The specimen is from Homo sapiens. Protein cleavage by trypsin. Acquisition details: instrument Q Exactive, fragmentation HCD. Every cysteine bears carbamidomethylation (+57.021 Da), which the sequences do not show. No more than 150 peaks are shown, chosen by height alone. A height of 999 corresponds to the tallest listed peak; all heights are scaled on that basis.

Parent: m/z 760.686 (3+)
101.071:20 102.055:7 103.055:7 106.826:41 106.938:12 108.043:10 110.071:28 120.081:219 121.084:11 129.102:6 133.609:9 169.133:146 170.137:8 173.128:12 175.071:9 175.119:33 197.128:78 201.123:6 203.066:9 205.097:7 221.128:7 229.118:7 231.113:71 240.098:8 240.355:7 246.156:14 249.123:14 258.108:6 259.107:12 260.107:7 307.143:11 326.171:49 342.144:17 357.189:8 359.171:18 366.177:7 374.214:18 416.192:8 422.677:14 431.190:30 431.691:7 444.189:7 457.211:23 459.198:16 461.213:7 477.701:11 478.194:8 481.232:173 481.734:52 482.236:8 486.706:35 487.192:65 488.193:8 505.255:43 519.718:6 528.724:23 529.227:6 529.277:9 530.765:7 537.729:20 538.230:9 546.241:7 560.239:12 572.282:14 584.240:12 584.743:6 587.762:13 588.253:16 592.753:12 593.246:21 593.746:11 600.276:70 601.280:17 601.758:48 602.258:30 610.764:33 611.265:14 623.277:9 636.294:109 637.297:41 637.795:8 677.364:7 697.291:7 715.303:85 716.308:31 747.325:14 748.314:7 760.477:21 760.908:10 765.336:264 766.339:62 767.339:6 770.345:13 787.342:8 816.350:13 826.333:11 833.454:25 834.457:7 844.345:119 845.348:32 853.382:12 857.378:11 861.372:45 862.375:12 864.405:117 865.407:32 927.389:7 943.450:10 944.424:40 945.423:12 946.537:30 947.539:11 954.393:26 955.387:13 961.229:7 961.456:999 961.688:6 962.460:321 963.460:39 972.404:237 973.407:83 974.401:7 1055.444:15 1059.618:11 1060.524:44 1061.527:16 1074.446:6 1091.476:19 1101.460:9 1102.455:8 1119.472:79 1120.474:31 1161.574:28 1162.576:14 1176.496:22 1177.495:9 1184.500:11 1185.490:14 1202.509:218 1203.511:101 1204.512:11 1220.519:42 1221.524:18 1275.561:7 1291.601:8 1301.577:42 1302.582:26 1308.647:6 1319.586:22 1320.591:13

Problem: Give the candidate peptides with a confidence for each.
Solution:
1. DSFHLDEQFTVPVEMMQAR [99%]

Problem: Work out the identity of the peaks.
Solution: 175.119 (y1) | 246.156 (y2) | 374.214 (y3) | 505.255 (y4) | 636.294 (y5) | 765.336 (y6) | 864.405 (y7) | 961.456 (y8) | 481.232 (y8 2+) | 1060.524 (y9) | 530.765 (y9 2+) | 1161.574 (y10) | 1308.647 (y11) | 203.066 (b2) | 487.192 (b4) | 600.276 (b5) | 715.303 (b6) | 844.345 (b7) | 422.677 (b7 2+) | 972.404 (b8) | 486.706 (b8 2+) | 1119.472 (b9) | 560.239 (b9 2+) | 1220.519 (b10) | 610.764 (b10 2+) | 1319.586 (b11) | 357.189 (y3-NH3) | 747.325 (y6-H2O) | 748.314 (y6-NH3) | 943.450 (y8-H2O) | 944.424 (y8-NH3) | 572.282 (y10-H2O 2+) | 697.291 (b6-H2O) | 826.333 (b7-H2O) | 954.393 (b8-H2O) | 477.701 (b8-H2O 2+) | 478.194 (b8-NH3 2+) | 1101.460 (b9-H2O) | 1202.509 (b10-H2O) | 601.758 (b10-H2O 2+) | 1301.577 (b11-H2O) | 175.071 (a2) | 459.198 (a4) | 816.350 (a7) | 1091.476 (a9) | 1291.601 (a11) | 169.133 (internal VP-CO) | 173.128 (internal TV-CO) | 197.128 (internal VP) | 201.123 (internal TV) | 221.128 (internal FT-CO) | 229.118 (internal LD) | 231.113 (internal FT-H2O) | 240.098 (internal EQ-H2O) | 249.123 (internal FT) | 258.108 (internal EQ) | 260.107 (internal MQ) | 326.171 (internal PVE) | 366.177 (internal HLD) | 457.211 (internal PVEM) | 588.253 (internal PVEMM) | 716.308 (internal PVEMMQ) | 101.071 (immonium Q) | 102.055 (immonium E) | 110.071 (immonium H) | 120.081 (immonium F) | 121.084 (immonium F 13C) | 170.137 (internal VP-CO 13C) | 481.734 (y8 2+ 13C) | 482.236 (y8 2+ 13C2) | 488.193 (b4 13C) | 601.280 (b5 13C) | 602.258 (b10-H2O 2+ 13C) | 611.265 (b10 2+ 13C) | 637.297 (y5 13C) | 766.339 (y6 13C) | 767.339 (y6 13C2) | 845.348 (b7 13C) | 865.407 (y7 13C) | 945.423 (y8-NH3 13C) | 962.460 (y8 13C) | 963.460 (y8 13C2) | 973.407 (b8 13C) | 1061.527 (y9 13C) | 1102.455 (b9-H2O 13C) | 1120.474 (b9 13C) | 1162.576 (y10 13C) | 1203.511 (b10-H2O 13C) | 1204.512 (b10-H2O 13C2) | 1221.524 (b10 13C) | 1302.582 (b11-H2O 13C) | 1320.591 (b11 13C)

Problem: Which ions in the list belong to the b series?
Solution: b2, b4, b5, b6, b7, b8, b9, b10 and b11.

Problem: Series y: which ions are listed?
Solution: y1, y2, y3, y4, y5, y6, y7, y8, y9, y10 and y11.

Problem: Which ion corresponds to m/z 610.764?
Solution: Ion b10 2+ is the peak at m/z 610.764: the first 10 residues (DSFHLDEQFT), charge 2+.